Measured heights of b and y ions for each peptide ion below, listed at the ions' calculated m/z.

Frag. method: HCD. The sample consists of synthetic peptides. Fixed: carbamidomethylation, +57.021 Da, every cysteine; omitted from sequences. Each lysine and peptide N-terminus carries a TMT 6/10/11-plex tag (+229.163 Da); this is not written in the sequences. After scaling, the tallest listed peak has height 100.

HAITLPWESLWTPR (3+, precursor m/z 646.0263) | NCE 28
- m/z 175.1190, intensità 3 (y1)
- m/z 219.6367, intensità 1 (b2^2)
- m/z 272.1717, intensità 17 (y2)
- m/z 276.1788, intensità 6 (b3^2)
- m/z 326.7026, intensità 38 (b4^2)
- m/z 367.2291, intensità 6 (b1)
- m/z 373.2194, intensità 25 (y3)
- m/z 383.2447, intensità 17 (b5^2)
- m/z 431.7710, intensità 13 (b6^2)
- m/z 438.2662, intensità 14 (b2)
- m/z 524.8107, intensità 8 (b7^2)
- m/z 537.7720, intensità 2 (y8^2)
- m/z 551.3503, intensità 21 (b3)
- m/z 559.2987, intensità 49 (y4)
- m/z 586.2984, intensità 100 (y9^2)
- m/z 589.3320, intensità 16 (b8^2)
- m/z 632.8480, intensità 10 (b9^2)
- m/z 642.8404, intensità 7 (y10^2)
- m/z 652.3979, intensità 53 (b4)
- m/z 672.3828, intensità 15 (y5)
- m/z 689.3900, intensità 1 (b10^2)
- m/z 759.4148, intensità 50 (y6)
- m/z 765.4821, intensità 93 (b5)
- m/z 782.4297, intensità 2 (b11^2)
- m/z 888.4574, intensità 41 (y7)
- m/z 1048.6141, intensità 3 (b7)
- m/z 1074.5367, intensità 21 (y8)
- m/z 1171.5895, intensità 54 (y9)

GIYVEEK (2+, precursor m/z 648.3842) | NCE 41
- m/z 287.1917, intensità 79 (b1)
- m/z 376.2757, intensità 75 (y1)
- m/z 400.2757, intensità 87 (b2)
- m/z 505.3183, intensità 46 (y2)
- m/z 563.3391, intensità 100 (b3)
- m/z 634.3609, intensità 48 (y3)
- m/z 662.4075, intensità 56 (b4)
- m/z 733.4293, intensità 37 (y4)
- m/z 791.4501, intensità 37 (b5)
- m/z 896.4927, intensità 42 (y5)
- m/z 920.4927, intensità 29 (b6)
- m/z 1009.5767, intensità 8 (y6)

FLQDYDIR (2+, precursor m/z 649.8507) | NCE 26
- m/z 175.1190, intensità 6 (y1)
- m/z 288.2030, intensità 100 (y2)
- m/z 377.2386, intensità 5 (b1)
- m/z 490.3227, intensità 3 (b2)
- m/z 566.2933, intensità 13 (y4)
- m/z 618.3813, intensità 3 (b3)
- m/z 733.4082, intensità 20 (b4)
- m/z 809.3788, intensità 2 (y6)
- m/z 896.4716, intensità 2 (b5)
- m/z 922.4629, intensità 3 (y7)
- m/z 1011.4985, intensità 85 (b6)
- m/z 1124.5825, intensità 3 (b7)

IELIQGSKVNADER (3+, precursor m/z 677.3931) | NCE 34
- m/z 175.1190, intensità 19 (y1)
- m/z 304.1616, intensità 100 (y2)
- m/z 343.2543, intensità 8 (b1)
- m/z 472.2969, intensità 11 (b2)
- m/z 585.3809, intensità 10 (b3)
- m/z 602.8278, intensità 2 (y9^2)
- m/z 604.2686, intensità 1 (y5)
- m/z 664.4211, intensità 5 (b8^2)
- m/z 666.8571, intensità 2 (y10^2)
- m/z 698.4650, intensità 7 (b4)
- m/z 703.3369, intensità 1 (y6)
- m/z 713.9553, intensità 3 (b9^2)
- m/z 723.3991, intensità 1 (y11^2)
- m/z 770.9768, intensità 2 (b10^2)
- m/z 779.9412, intensità 2 (y12^2)
- m/z 826.5236, intensità 2 (b5)
- m/z 844.4625, intensità 3 (y13^2)
- m/z 864.0088, intensità 24 (b12^2)
- m/z 928.5301, intensità 3 (b13^2)

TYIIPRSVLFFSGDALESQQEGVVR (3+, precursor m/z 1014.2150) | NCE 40
- m/z 175.1190, intensità 71 (y1)
- m/z 274.1874, intensità 11 (y2)
- m/z 331.2179, intensità 40 (b1)
- m/z 373.2558, intensità 3 (y3)
- m/z 430.2773, intensità 61 (y4)
- m/z 487.3052, intensità 8 (b6^2)
- m/z 494.2812, intensità 48 (b2)
- m/z 530.8213, intensità 4 (b7^2)
- m/z 559.3198, intensità 12 (y5)
- m/z 580.3555, intensità 7 (b8^2)
- m/z 607.3653, intensità 72 (b3)
- m/z 636.8975, intensità 10 (b9^2)
- m/z 687.3784, intensità 12 (y6)
- m/z 710.4317, intensità 13 (b10^2)
- m/z 720.4493, intensità 100 (b4)
- m/z 783.9659, intensità 6 (b11^2)
- m/z 815.4370, intensità 9 (y7)
- m/z 827.4819, intensità 3 (b12^2)
- m/z 902.4690, intensità 45 (y8)
- m/z 913.5061, intensità 38 (b14^2)
- m/z 949.0247, intensità 18 (b15^2)
- m/z 1005.5667, intensità 7 (b16^2)
- m/z 1031.5116, intensità 23 (y9)
- m/z 1070.0880, intensità 3 (b17^2)
- m/z 1113.6040, intensità 3 (b18^2)
- m/z 1144.5957, intensità 15 (y10)
- m/z 1159.7036, intensità 4 (b8)
- m/z 1215.6328, intensità 58 (y11)
- m/z 1217.6399, intensità 20 (y22^2)
- m/z 1272.7877, intensità 4 (b9)
- m/z 1330.6598, intensità 6 (y12)
- m/z 1387.6812, intensità 8 (y13)
- m/z 1474.7133, intensità 13 (y14)
- m/z 1621.7816, intensità 6 (y15)

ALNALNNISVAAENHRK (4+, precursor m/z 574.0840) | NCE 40
- m/z 301.2073, intensità 20 (b1)
- m/z 335.2215, intensità 3 (y3^2)
- m/z 376.2757, intensità 50 (y1)
- m/z 392.2430, intensità 12 (y4^2)
- m/z 414.2914, intensità 17 (b2)
- m/z 456.7643, intensità 4 (y5^2)
- m/z 492.2828, intensità 14 (y6^2)
- m/z 527.8014, intensità 38 (y7^2)
- m/z 528.3343, intensità 64 (b3)
- m/z 577.3356, intensità 26 (y8^2)
- m/z 599.3714, intensità 98 (b4)
- m/z 620.8516, intensità 100 (y9^2)
- m/z 627.3482, intensità 3 (y15^3)
- m/z 677.3936, intensità 15 (y10^2)
- m/z 712.4555, intensità 57 (b5)
- m/z 734.4151, intensità 9 (y11^2)
- m/z 826.4984, intensità 19 (b6)
- m/z 912.5213, intensità 5 (y5)
- m/z 940.5413, intensità 17 (b7)
- m/z 983.5584, intensità 7 (y6)
- m/z 1054.5955, intensità 9 (y7)
- m/z 1240.6959, intensità 4 (y9)

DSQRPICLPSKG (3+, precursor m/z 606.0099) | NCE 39
- m/z 309.1946, intensità 12 (y4^2)
- m/z 345.1971, intensità 34 (b1)
- m/z 358.6981, intensità 22 (b4^2)
- m/z 432.2292, intensità 12 (b2)
- m/z 433.2972, intensità 12 (y2)
- m/z 463.7665, intensità 3 (b6^2)
- m/z 520.3292, intensità 16 (y3)
- m/z 543.7818, intensità 16 (b7^2)
- m/z 560.2878, intensità 12 (b3)
- m/z 600.3239, intensità 16 (b8^2)
- m/z 617.3820, intensità 100 (y4)
- m/z 692.3662, intensità 6 (b10^2)
- m/z 716.3889, intensità 6 (b4)
- m/z 730.4661, intensità 12 (y5)
- m/z 736.4163, intensità 28 (y11^2)
- m/z 890.4967, intensità 12 (y6)
- m/z 1100.6335, intensità 9 (y8)

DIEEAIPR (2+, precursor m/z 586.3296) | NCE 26
- m/z 175.1190, intensità 27 (y1)
- m/z 272.1717, intensità 45 (y2)
- m/z 345.1971, intensità 38 (b1)
- m/z 385.2558, intensità 5 (y3)
- m/z 456.2929, intensità 93 (y4)
- m/z 458.2812, intensità 14 (b2)
- m/z 585.3355, intensità 39 (y5)
- m/z 587.3238, intensità 51 (b3)
- m/z 714.3781, intensità 17 (y6)
- m/z 716.3664, intensità 90 (b4)
- m/z 787.4035, intensità 83 (b5)
- m/z 827.4622, intensità 38 (y7)
- m/z 900.4876, intensità 100 (b6)